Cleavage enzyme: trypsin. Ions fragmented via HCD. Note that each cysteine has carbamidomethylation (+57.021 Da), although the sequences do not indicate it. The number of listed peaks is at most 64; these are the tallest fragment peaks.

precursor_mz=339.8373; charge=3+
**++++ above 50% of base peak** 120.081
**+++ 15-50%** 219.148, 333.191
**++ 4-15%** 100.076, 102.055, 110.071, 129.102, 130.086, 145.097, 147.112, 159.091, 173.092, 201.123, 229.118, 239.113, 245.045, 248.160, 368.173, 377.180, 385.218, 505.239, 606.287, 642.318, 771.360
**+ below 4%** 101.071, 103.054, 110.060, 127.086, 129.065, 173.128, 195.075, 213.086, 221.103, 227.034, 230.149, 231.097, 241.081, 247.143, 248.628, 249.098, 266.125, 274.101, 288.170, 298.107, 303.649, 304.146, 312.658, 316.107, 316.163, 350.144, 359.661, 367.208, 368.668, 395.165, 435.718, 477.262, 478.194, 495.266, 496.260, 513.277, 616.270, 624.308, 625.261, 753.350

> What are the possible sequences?
FVEEQHTK
Conf.: very strong

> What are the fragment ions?
101.071: imm. Q, 102.055: imm. E, 110.071: imm. H, 120.081: imm. F, 129.102: y1-H2O, 130.086: y1-NH3, 147.112: y1, 201.123: internal-VE-CO, 219.148: a2, 221.103: internal-HT-H2O, 229.118: internal-VE, 230.149: y2-H2O, 239.113: internal-HT, 247.143: b2, 248.160: y2, 248.628: y4-NH3++, 266.125: internal-QH, 312.658: y5-H2O++, 367.208: y3-H2O, 377.180: y6-H2O++, 385.218: y3, 395.165: internal-EQH, 435.718: y7++, 495.266: y4-H2O, 513.277: y4, 624.308: y5-H2O, 642.318: y5, 753.350: y6-H2O, 771.360: y6

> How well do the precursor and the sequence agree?
We calculate m/z 339.8382, so the error is -2.6 ppm.

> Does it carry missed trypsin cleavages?
None present.

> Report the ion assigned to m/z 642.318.
m/z 642.318, ion y5, the last 5 residues (EQHTK), charge 1+.